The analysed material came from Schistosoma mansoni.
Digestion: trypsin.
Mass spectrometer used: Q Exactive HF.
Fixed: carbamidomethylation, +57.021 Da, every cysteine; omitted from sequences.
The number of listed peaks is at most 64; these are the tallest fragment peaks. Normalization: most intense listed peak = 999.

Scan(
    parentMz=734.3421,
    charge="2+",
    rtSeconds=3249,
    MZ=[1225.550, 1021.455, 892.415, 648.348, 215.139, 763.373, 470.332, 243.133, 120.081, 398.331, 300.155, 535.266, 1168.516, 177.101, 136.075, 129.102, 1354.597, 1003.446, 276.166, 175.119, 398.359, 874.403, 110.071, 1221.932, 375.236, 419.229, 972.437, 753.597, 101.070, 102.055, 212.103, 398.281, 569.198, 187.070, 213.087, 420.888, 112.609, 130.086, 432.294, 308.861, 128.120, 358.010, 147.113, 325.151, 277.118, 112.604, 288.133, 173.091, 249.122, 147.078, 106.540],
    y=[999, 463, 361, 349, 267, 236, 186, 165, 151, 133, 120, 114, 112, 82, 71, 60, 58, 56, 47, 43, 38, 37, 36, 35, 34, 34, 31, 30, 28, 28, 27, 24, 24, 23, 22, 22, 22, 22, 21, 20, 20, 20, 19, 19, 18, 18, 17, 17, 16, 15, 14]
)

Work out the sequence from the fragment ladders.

Taking the precursor at m/z 734.3421 with its charge of 2+, we get a neutral mass of 1466.670 Da.

y series read C-terminus first; origin at water plus a proton (19.018):
y1 175.119: +156.101 = R
y2 276.166: +101.047 = T
y3 375.236: +99.070 = V
y4 535.266: +160.030 = C(+57.02)
y5 648.348: +113.082 = L/I
y6 763.373: +115.025 = D
y7 892.415: +129.042 = E
y8 1021.455: +129.040 = E
y9 1168.516: +147.061 = F
y10 1225.550: +57.034 = G
y11 1354.597: +129.047 = E
From the last y ion up to MH+: 113.08 = L/I

b ions: N-terminus first, starting mass one proton (1.007):
b2 243.133: +242.126 = tentatively E + L/I, or K + N, order unknown
b3 300.155: +57.022 = G

The spectrum is assigned to IEGFEEDLCVTR, calculated mass 1466.671 Da. Caveat: nothing in these steps tells L from I.

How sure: very high
Peak identities:
102.055,imm. E
120.081,imm. F
175.119,y1
187.070,internal-EG
215.139,a2
243.133,b2
249.122,internal-FE-CO
276.166,y2
277.118,internal-FE
300.155,b3
375.236,y3
535.266,y4
648.348,y5
763.373,y6
874.403,y7-H2O
892.415,y7
1003.446,y8-H2O
1021.455,y8
1168.516,y9
1225.550,y10
1354.597,y11